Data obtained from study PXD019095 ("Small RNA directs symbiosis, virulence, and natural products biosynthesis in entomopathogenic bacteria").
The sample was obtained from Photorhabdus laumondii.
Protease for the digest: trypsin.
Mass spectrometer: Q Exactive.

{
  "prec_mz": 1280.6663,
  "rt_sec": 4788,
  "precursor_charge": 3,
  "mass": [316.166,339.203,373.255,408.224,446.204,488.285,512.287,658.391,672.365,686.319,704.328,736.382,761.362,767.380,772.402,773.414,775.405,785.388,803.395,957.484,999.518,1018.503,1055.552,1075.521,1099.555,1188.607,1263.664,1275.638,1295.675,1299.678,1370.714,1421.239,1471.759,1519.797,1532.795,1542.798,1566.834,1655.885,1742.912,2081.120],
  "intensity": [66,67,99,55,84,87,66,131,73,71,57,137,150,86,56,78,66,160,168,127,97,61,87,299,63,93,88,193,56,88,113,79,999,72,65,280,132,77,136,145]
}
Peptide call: STVLMDGVPVPFAPYGQPQLSLAPVSLGNMDAVDVVR 90%
Modifications: none; Theoretical neutral mass: 3838.9638 Da; Explained intensity: 76%; Backbone bonds with an ion: 17 of 36; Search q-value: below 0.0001; Source protein: TonB-dependent siderophore receptor (GPY51_10465, A0A6L9JKD7); Location: 205-241; Taxon: Photorhabdus laumondii; Precursor neutral mass: 3838.977 Da; Order taken from the database: S1-G7, P9-V10, P11-A13, P14-Q17, P18-L20, P24-V25, N29-M30, A32-V33, V35-R37
Annotated peaks:
1471.759: y14
1075.521: y10
1542.798: y15
1275.638: y12
803.395: b8
785.388: b8-H2O
2081.120: y20
736.382: y14^2+
1742.912: y17
658.391: y6
373.255: y3
999.518: b10
1188.607: y11
1263.664: y24^2+
488.285: y4
446.204: internal PYGQ
1421.239: y27^2+
773.414: y7
1655.885: y16
686.319: b7-H2O
339.203: internal PQL
512.287: internal PVPFA
316.166: internal PFA
775.405: a8
1018.503: y9
704.328: b7